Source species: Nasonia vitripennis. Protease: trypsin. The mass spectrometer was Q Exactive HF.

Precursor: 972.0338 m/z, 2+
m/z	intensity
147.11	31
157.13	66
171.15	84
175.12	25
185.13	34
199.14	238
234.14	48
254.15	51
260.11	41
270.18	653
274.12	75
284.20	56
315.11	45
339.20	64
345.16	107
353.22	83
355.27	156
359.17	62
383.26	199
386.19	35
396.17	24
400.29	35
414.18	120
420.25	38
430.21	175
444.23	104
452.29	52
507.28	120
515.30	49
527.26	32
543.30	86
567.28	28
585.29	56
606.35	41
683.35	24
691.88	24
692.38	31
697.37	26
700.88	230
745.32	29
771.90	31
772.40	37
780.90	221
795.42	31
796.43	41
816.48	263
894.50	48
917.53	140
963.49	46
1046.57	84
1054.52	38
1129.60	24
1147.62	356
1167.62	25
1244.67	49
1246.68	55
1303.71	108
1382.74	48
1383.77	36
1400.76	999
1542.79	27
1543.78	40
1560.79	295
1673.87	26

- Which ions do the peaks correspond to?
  [(147.11, "y1"), (234.14, "y2"), (420.25, "y4"), (507.28, "y5"), (606.35, "y6"), (816.48, "y8"), (917.53, "y9"), (1046.57, "y10"), (1147.62, "y11"), (1246.68, "y12"), (1303.71, "y13"), (1400.76, "y14"), (700.88, "y14++"), (1560.79, "y15"), (780.90, "y15++"), (1673.87, "y16"), (199.14, "b2"), (270.18, "b3"), (383.26, "b4"), (543.30, "b5"), (697.37, "b7"), (796.43, "b8"), (1129.60, "y11-H2O"), (1382.74, "y14-H2O"), (691.88, "y14-H2O++"), (692.38, "y14-NH3++"), (1542.79, "y15-H2O"), (1543.78, "y15-NH3"), (771.90, "y15-H2O++"), (171.15, "a2"), (355.27, "a4"), (515.30, "a5"), (157.13, "int(AI-CO)"), (185.13, "int(AI)"), (254.15, "int(PGV)"), (274.12, "int(IC(+57.02))"), (284.20, "int(VAI)"), (315.11, "int(C(+57.02)PG)"), (345.16, "int(AIC(+57.02))"), (414.18, "int(C(+57.02)PGV)"), (444.23, "int(VAIC(+57.02))"), (585.29, "int(PGVTET)"), (772.40, "y15-H2O++ isotope")]

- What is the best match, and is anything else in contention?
  VVAIC(+57.02)PGVTETPLVSSVSK
Match confidence: 99%

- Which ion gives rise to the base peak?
  The ion y14 gives the peak at m/z 1400.76; it corresponds to the last 14 residues (PGVTETPLVSSVSK), charge 1+.

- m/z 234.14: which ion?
  m/z 234.14: y2, the last 2 residues (SK), charge 1+.

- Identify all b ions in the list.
  b2, b3, b4, b5, b7 and b8.